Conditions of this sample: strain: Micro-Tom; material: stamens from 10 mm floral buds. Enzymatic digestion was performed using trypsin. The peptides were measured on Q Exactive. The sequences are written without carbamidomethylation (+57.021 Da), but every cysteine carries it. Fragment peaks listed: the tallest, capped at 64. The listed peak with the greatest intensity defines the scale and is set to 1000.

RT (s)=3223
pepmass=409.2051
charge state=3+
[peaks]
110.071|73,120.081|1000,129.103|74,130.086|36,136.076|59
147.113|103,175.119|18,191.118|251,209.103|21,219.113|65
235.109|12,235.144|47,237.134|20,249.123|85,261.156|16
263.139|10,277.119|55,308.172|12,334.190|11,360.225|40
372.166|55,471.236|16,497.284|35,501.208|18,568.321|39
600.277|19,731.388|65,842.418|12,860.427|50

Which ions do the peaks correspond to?
147.11 [y1 +K]; 261.16 [y2 +N]; 360.23 [y3 +V]; 497.28 [y4 +H]; 568.32 [y5 +A]; 731.39 [y6 +Y]; 860.43 [y7 +E]; 219.11 [b2 +FA]; 129.10 [y1-H2O]; 130.09 [y1-NH3]; 842.42 [y7-H2O]; 191.12 [a2]; 209.10 [internal-AH]; 235.11 [internal-YA]; 237.13 [internal-HV]; 249.12 [internal-FE-CO]; 277.12 [internal-FE]; 308.17 [internal-AHV]; 372.17 [internal-YAH]; 471.24 [internal-YAHV]; 501.21 [internal-EYAH]; 110.07 [immonium H]; 120.08 [immonium F]; 136.08 [immonium Y]

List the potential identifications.
FAFEYAHVNK, 99%

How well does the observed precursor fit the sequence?
Using the theoretical m/z of 409.2049, one obtains an error of +0.6 ppm.

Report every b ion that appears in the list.
b2.

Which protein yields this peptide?
Isopropylmalate dehydrogenase-like domain-containing protein (LOC101253647, A0A3Q7F6D8), residues 173 to 182.

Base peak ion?
What appears at m/z 120.081 is immonium F, namely the immonium ion of phenylalanine.